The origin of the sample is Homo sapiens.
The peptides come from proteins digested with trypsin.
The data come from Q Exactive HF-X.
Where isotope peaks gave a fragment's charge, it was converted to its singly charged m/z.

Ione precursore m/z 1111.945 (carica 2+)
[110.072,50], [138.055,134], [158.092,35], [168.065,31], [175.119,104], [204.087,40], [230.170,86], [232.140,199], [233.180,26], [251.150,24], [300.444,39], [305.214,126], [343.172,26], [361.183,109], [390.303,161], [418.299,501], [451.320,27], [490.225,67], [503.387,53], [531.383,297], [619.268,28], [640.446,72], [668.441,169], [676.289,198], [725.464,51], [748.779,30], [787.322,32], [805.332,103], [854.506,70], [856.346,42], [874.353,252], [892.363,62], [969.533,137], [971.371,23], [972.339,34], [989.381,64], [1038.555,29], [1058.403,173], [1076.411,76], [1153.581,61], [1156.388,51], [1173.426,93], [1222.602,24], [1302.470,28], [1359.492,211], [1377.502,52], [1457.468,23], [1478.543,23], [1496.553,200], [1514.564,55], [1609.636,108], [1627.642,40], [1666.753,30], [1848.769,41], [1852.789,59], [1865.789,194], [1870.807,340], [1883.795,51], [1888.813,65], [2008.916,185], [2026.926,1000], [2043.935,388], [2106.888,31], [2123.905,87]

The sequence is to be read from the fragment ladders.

With a charge of 2+, the precursor at m/z 1111.945 amounts to 2221.875 Da as a neutral molecule.

y series, read from the C-terminus, beginning at water plus a proton (19.018):
y1 175.119: +156.101 = R
y2 232.140: +57.021 = G
y3 361.183: +129.043 = E
y4 490.225: +129.042 = E
y5 619.268: +129.043 = E
y6 676.289: +57.021 = G
y7 805.332: +129.043 = E
y8 972.339: +167.007 = S(+79.97)
Last y -> MH+ (whole peptide): 1250.54 = a gap (residues unknown)

From a start of one proton (1.007), the b ions read from the N-terminal end:
b1 418.299: +417.292 = L/I with the terminal +304.21
b2 531.383: +113.084 = L/I
b3 668.441: +137.058 = H
b4 725.464: +57.023 = G
b5 854.506: +129.042 = E
b6 969.533: +115.027 = D

Given the precursor mass, the b ion at 969.533 and the y ion at 972.339 break bonds that are 282.02 apart: a gap (residues unknown)

Together the steps give [+304.2071]-LLHGED<282.02>S[+79.9663]EGEEEGR, with each open stretch written as its mass. L = Leu or Ile.

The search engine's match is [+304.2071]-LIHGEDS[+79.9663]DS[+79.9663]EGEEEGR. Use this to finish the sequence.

- S[+79.9663]D: calculated 282.025, observed 282.02
Peptide mass: 2221.874 Da (calculated).

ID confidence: almost certain
Assignments: {"110.072": "Imm-H", "158.092": "y1-NH3", "175.119": "y1", "232.140": "y2", "251.150": "internal IH", "305.214": "cleaved tag", "343.172": "y3-H2O", "361.183": "y3", "390.303": "a1", "418.299": "b1", "490.225": "y4", "503.387": "a2", "531.383": "b2", "619.268": "y5", "640.446": "a3", "668.441": "b3", "676.289": "y6", "725.464": "b4", "787.322": "y7-H2O", "805.332": "y7", "854.506": "b5", "874.353": "y8-H3PO4", "969.533": "b6", "972.339": "y8", "989.381": "y9-H3PO4", "1038.555": "b7-H3PO4", "1153.581": "b8-H3PO4", "1156.388": "y10-H3PO4", "1457.468": "y13-H3PO4"}